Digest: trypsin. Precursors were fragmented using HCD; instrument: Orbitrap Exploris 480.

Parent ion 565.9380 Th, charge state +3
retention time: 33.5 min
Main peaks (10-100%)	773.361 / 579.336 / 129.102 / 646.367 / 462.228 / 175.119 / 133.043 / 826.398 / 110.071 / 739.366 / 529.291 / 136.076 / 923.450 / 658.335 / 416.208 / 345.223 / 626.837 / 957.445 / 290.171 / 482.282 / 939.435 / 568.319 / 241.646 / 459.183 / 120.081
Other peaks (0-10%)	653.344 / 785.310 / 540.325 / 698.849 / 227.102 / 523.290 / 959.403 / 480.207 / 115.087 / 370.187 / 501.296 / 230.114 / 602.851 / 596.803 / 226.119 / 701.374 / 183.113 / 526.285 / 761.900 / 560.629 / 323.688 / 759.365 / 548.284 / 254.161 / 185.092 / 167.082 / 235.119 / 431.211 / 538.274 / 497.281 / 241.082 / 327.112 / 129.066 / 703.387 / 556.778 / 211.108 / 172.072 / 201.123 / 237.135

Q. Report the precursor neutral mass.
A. Evaluating 3 × (m/z − 1.00728) gives 1694.792 Da.

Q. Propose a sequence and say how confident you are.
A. {"RGMAIEDPSC[+57.0215]PHGIR": "very strong"}

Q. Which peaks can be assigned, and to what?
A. 175.119 -> y1 +R, 345.223 -> y3 +GI, 482.282 -> y4 +H, 241.646 -> y4^2+, 579.336 -> y5 +P, 290.171 -> y5^2+, 739.366 -> y6 +C[+57.0215], 370.187 -> y6^2+, 826.398 -> y7 +S, 923.450 -> y8 +P, 462.228 -> y8^2+, 416.208 -> b4, 529.291 -> b5 +I, 658.335 -> b6 +E, 773.361 -> b7 +D, 957.445 -> b9 +PS, 939.435 -> b9-H2O, 501.296 -> a5, 167.082 -> internal PS-H2O, 185.092 -> internal PS, 235.119 -> internal PH, 110.071 -> H immonium, 133.043 -> C(cam) immonium

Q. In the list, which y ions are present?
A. y1, y3, y4, y5, y6, y7 and y8.